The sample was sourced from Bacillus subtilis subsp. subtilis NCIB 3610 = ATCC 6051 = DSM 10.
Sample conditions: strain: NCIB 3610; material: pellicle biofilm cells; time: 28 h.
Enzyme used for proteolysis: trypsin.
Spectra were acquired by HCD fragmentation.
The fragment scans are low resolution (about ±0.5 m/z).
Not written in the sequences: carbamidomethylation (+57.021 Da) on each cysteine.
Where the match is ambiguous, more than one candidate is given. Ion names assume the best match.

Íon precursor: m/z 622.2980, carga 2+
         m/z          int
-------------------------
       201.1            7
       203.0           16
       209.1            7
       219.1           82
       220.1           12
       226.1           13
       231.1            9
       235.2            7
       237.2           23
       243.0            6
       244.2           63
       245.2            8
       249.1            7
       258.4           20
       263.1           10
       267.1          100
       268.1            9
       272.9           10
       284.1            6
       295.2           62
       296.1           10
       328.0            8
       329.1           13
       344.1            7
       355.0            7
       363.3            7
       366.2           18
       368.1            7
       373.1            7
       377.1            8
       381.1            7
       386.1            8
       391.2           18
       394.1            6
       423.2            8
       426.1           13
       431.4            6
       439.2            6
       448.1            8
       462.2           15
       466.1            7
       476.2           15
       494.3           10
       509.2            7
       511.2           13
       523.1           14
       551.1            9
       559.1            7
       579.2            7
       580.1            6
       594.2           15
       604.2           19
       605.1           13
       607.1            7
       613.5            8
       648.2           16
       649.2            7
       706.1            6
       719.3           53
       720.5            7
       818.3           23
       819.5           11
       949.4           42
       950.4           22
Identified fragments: 244.2 y2, 391.2 y3, 462.2 y4, 648.2 y6, 719.3 y7, 818.3 y8, 949.4 y9, 295.2 b2, 426.1 b3, 226.1 y2-H2O, 373.1 y3-H2O, 267.1 a2, 649.2 y6 13C, 720.5 y7 13C, 950.4 y9 13C
Ranking:
1. YMMVAGEAFPK (99%)
PTMs: none
Molecular formula: C57H86N12O15S2
Monoisotopic mass: 1242.5777 Da
Bonds covered: 7 of 10
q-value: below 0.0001
From protein: Polyketide synthase PksN (pksN, O31782)
Residues: 736-746
Neutral mass: 1242.581 Da
Order taken from the database: Y1-M2, G6-E7, P10-K11